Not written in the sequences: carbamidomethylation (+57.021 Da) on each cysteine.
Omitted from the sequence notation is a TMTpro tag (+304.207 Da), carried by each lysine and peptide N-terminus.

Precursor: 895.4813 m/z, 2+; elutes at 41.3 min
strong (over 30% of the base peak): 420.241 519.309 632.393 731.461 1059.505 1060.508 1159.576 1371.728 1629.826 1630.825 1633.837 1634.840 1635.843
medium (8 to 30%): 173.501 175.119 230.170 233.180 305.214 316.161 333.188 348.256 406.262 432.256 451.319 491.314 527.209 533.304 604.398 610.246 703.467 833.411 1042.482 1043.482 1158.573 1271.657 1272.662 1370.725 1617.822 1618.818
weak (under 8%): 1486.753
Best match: DVIVPENGETVGTR, probability 99%
Mods: only the fixed ones
Chemical formula: C70[13C]7H129N19[15N]2O27
Theoretical neutral mass: 1788.9542 Da
Precursor error: -3.5 ppm
Intensity explained: 53%
Bond coverage: 9 of 13
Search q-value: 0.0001
From protein: Dual serine/threonine and tyrosine protein kinase (Dstyk, Q6XUX2)
Location: 440-453
Organism: Rattus norvegicus
Neutral mass: 1788.948 Da
Stretches of unproven order: P5-E6, N7-E9, G12-T13
Annotation: y1 +R (175.119), y3 +GT (333.188), y4 +V (432.256), y5 +T (533.304), y8 +NGE (833.411), y10 +PE (1059.505), y11 +V (1158.573), y12 +I (1271.657), y13 +V (1370.725), b1 +D (420.241), b2 +V (519.309), b3 +I (632.393), b4 +V (731.461), y3-NH3 (316.161), y10-NH3 (1042.482), a2 (491.314), a3 (604.398), a4 (703.467), internal PENGE (527.209), intact tag (305.214), y10-NH3 iso1 (1043.482)

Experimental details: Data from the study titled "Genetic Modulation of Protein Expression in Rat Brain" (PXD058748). Material from Rattus norvegicus was analysed. Experimental condition: material: whole brain. The proteins were cleaved with trypsin. The spectra come from Orbitrap Fusion, and fragmentation was by HCD.